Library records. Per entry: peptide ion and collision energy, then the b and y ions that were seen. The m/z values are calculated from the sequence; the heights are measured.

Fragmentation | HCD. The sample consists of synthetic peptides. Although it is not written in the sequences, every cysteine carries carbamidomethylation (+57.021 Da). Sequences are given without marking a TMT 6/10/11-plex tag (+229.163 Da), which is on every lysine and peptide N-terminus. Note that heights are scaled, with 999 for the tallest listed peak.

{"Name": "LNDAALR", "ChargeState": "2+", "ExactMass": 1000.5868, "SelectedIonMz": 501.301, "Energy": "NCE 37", "mz": [175.119, 288.203, 343.254, 359.240, 430.277, 457.297, 545.304, 572.324, 643.361, 659.347, 714.398, 827.482], "intensity": [959, 60, 140, 40, 979, 100, 60, 999, 490, 180, 869, 230], "ion": ["y1", "y2", "b1", "y3", "y4", "b2", "y5", "b3", "b4", "y6", "b5", "b6"]}

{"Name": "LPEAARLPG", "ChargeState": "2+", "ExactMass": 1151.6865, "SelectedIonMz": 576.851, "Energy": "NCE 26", "mz": [173.092, 286.176, 343.254, 405.727, 434.266, 490.808, 513.314, 539.335, 569.350, 584.352, 640.387, 711.424, 713.394, 810.447], "intensity": [130, 30, 819, 40, 320, 240, 10, 50, 160, 170, 40, 30, 20, 999], "ion": ["y2", "y3", "b1", "y8^2", "b6^2", "b7^2", "y5", "b8^2", "b3", "y6", "b4", "b5", "y7", "y8"]}

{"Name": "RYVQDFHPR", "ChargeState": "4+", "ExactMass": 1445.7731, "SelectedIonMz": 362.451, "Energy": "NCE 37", "mz": [136.589, 175.119, 193.639, 205.119, 272.172, 275.171, 278.653, 324.705, 386.271, 388.734, 409.231, 446.248, 519.782, 549.335, 556.299, 648.403, 671.326, 776.462, 891.489], "intensity": [20, 709, 110, 120, 989, 70, 20, 100, 50, 240, 100, 999, 20, 20, 50, 70, 20, 40, 70], "ion": ["y2^2", "y1", "b1^2", "y3^2", "y2", "b2^2", "y4^2", "b3^2", "b1", "b4^2", "y3", "b5^2", "b6^2", "b2", "y4", "b3", "y5", "b4", "b5"]}

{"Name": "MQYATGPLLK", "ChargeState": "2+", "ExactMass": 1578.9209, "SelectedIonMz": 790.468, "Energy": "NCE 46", "mz": [361.211, 376.276, 489.269, 489.360, 602.444, 652.333, 699.497, 723.370, 756.518, 824.417, 857.566, 881.439, 928.603, 978.492], "intensity": [979, 450, 999, 230, 30, 460, 90, 230, 90, 100, 30, 100, 20, 10], "ion": ["b1", "y1", "b2", "y2", "y3", "b3", "y4", "b4", "y5", "b5", "y6", "b6", "y7", "b7"]}